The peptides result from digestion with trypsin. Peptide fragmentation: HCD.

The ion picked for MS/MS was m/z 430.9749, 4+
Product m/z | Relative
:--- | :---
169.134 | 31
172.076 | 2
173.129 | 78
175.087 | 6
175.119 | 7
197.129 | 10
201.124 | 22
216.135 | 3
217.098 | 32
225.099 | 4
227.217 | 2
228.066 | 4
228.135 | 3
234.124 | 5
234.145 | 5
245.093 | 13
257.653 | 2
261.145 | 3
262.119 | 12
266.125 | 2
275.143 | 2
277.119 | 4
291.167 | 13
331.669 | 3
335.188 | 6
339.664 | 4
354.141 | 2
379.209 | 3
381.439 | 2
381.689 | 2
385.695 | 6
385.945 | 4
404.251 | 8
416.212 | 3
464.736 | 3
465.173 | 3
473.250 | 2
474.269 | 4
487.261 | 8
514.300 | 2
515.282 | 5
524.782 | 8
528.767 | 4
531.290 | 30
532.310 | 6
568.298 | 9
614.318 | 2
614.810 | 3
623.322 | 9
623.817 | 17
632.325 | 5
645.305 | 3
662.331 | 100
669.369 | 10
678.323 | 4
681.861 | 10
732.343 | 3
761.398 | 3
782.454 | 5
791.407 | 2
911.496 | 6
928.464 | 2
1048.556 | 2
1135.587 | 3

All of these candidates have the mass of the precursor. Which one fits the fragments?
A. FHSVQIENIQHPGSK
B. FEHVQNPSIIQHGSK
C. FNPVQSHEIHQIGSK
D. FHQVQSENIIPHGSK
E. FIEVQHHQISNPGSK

C. Tally of matched b and y ions: 2 for A, 6 for B, 16 for C, 2 for D and 2 for E.

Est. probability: 99%
What each peak is: y2-H2O at 216.14, a2 at 234.12, y2 at 234.15, b2-NH3 at 245.09, y5-H2O++ at 257.65, b2 at 262.12, y3 at 291.17, y6++ at 335.19, internal-SHE at 354.14, internal-IHQ at 379.21, y4 at 404.25, y13+++ at 487.26, y5-H2O at 514.30, y5-NH3 at 515.28, y9++ at 524.78, y5 at 532.31, y10++ at 568.30, y11-H2O++ at 623.32, y11-NH3++ at 623.82, y11++ at 632.33, y6 at 669.37, internal-PVQSHE at 678.32, y12++ at 681.86, y7 at 782.45, y8 at 911.50, y9 at 1048.56, y10 at 1135.59